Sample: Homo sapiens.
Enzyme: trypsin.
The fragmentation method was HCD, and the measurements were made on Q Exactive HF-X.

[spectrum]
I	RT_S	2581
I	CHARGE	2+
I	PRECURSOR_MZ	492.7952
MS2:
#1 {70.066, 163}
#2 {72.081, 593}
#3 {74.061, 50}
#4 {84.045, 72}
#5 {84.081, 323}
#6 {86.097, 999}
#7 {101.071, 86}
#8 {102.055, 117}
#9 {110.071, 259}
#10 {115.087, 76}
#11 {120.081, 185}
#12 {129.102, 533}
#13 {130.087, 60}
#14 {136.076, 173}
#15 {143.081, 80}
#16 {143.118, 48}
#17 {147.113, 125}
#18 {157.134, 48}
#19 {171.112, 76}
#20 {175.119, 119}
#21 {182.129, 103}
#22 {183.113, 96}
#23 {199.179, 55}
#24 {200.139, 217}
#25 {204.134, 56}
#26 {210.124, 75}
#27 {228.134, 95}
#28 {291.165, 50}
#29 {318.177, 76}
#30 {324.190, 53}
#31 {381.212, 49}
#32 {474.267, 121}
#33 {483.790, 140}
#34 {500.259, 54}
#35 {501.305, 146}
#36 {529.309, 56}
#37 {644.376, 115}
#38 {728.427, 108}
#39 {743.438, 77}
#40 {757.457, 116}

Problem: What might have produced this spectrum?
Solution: QVLGLGVNGK
P(correct): 0.99

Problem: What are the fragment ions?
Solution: 72.081 V immonium; 84.045 Q-NH3 immonium; 84.081 K-NH3 immonium; 86.097 L/I immonium; 101.071 a1; 129.102 y1-H2O; 130.087 y1-NH3; 143.118 int(LG-CO); 147.113 y1; 171.112 int(LG); 200.139 a2; 204.134 y2; 210.124 b2-H2O; 228.134 b2; 318.177 y3; 324.190 b3-NH3; 381.212 b4-NH3; 474.267 y5; 483.790 prec-H2O^2+; 644.376 y7; 757.457 y8

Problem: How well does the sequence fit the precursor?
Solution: The error is -0.5 ppm, given a calculated m/z of 492.7955.

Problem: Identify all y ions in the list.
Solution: y1, y2, y3, y5, y7 and y8.

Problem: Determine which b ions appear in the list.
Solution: b2.